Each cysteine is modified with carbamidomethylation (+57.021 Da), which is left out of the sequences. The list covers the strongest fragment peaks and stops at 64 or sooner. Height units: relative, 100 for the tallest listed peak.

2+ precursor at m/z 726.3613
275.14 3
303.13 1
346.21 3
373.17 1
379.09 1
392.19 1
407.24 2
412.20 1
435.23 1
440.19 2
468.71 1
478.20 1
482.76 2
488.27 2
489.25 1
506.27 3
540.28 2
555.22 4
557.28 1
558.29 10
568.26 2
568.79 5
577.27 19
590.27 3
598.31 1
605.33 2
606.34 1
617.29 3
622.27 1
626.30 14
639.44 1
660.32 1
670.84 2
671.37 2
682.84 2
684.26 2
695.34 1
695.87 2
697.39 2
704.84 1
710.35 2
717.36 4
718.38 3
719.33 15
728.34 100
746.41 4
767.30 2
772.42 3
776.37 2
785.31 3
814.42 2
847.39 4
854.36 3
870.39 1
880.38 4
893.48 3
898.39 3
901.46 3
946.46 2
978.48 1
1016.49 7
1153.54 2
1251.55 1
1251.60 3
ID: [Delta:H(2)C(2)]-LGTHAVAWDEAQK (0.35)
Precursor neutral mass: 1450.708 Da
Fragment assignments: 346.21 (y3+) | 407.24 (a4+) | 435.23 (b4+) | 489.25 (b9++) | 506.27 (b5+) | 568.79 (y10-H2O++) | 590.27 (y5+) | 605.33 (b6+) | 717.36 (parent-H2O++) | 776.37 (y6+) | 847.39 (y7+) | 946.46 (y8+)

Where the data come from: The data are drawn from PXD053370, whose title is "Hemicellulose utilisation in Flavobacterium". The specimen is from Flavobacterium sp. F52. Experimental condition: strain: DSM2064 (UW101); material: whole cells; medium: minimal A medium with xyloglucan. The peptides come from proteins digested with trypsin. MS used: Orbitrap Fusion.